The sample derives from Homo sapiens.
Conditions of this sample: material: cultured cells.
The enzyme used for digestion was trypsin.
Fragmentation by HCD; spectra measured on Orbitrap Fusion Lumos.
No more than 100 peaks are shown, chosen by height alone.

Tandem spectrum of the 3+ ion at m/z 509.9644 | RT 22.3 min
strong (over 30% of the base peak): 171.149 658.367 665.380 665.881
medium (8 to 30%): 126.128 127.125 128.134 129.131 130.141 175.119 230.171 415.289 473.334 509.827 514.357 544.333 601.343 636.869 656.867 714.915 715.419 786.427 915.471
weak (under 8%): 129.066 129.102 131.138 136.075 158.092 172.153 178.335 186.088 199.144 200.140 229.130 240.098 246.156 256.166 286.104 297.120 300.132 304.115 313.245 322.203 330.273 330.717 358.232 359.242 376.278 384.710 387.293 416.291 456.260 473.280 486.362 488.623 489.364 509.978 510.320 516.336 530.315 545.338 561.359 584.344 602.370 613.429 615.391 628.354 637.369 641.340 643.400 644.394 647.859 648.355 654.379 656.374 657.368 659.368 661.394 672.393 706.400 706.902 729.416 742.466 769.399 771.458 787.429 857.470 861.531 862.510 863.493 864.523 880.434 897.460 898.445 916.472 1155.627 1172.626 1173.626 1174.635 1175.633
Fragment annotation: 126.128 reporter | 127.125 reporter | 128.134 reporter | 129.131 reporter | 130.141 reporter | 131.138 reporter | 158.092 y1-NH3 | 171.149 a2 | 172.153 a2 iso1 | 175.119 y1 | 186.088 internal QG | 199.144 b2 | 229.130 y2-NH3 | 230.171 whole tag | 246.156 y2 | 256.166 b3 | 300.132 internal GQN | 359.242 y3 | 387.293 internal GK[+229.1629]-CO | 415.289 internal GK[+229.1629] | 416.291 internal GK[+229.1629] iso1 | 456.260 y4-NH3 | 473.280 y4 | 514.357 internal VGK[+229.1629] | 544.333 internal GK[+229.1629]E | 545.338 internal GK[+229.1629]E iso1 | 601.343 y5 | 613.429 b4 | 628.354 y9-NH3²⁺ | 636.869 y9²⁺ | 637.369 y9²⁺ iso1 | 641.340 y6-NH3 | 643.400 internal VGK[+229.1629]E | 656.374 y10-H2O²⁺ | 656.867 y10-NH3²⁺ | 657.368 y10-NH3²⁺ iso1 | 658.367 y6 | 659.368 y6 iso1 | 665.380 y10²⁺ | 665.881 y10²⁺ iso1 | 672.393 internal GK[+229.1629]EQ | 706.400 y11-NH3²⁺ | 706.902 y11-NH3²⁺ iso1 | 714.915 y11²⁺ | 715.419 y11²⁺ iso1 | 742.466 b5 | 769.399 y7-NH3 | 786.427 y7 | 787.429 y7 iso1 | 897.460 y8-H2O | 898.445 y8-NH3 | 915.471 y8 | 916.472 y8 iso1
Call: VVGK[+229.1629]EQGQNLAR (prob. 99%)
Formula: C62[13C]4H115N20[15N]O20
Monoisotopic mass: 1526.8732 Da
Backbone bonds with an ion: 11 of 11
Neutral mass: 1526.871 Da